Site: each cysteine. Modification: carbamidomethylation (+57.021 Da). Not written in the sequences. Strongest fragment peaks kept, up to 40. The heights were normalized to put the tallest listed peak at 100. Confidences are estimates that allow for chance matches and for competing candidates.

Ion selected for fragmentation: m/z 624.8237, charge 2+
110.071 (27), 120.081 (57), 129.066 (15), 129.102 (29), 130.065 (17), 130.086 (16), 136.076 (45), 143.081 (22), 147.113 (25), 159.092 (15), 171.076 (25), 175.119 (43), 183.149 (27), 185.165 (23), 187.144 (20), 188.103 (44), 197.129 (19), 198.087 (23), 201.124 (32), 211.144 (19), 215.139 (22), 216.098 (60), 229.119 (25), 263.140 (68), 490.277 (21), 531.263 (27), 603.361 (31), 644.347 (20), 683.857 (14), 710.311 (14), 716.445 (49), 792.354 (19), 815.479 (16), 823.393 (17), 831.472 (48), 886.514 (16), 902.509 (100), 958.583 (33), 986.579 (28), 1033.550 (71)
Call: NTMADLLW[Oxidation]LR 0.99
Mods: oxidation on W8 | From protein: Cobyric acid synthase (cobQ, A0A857DH41) | Residues: 299-308 | Species: Dehalobacter restrictus | Stretches of unproven order: N1-T2, W8-L9
Fragment annotation: imm(W) at 159.09; y1 at 175.12; a2 at 188.10; b2-H2O at 198.09; int DL-CO at 201.12; b2 at 216.10; int DL at 229.12; y3 at 490.28; y4 at 603.36; y5 at 716.45; y6 at 831.47; y7 at 902.51; y8 at 1033.55

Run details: The sample was taken from Dehalobacter restrictus. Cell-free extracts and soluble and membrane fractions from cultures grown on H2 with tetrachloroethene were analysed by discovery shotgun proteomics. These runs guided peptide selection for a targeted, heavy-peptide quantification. Enzymatic digestion was performed using trypsin. Fragmentation: HCD; instrument: Orbitrap Exploris 480.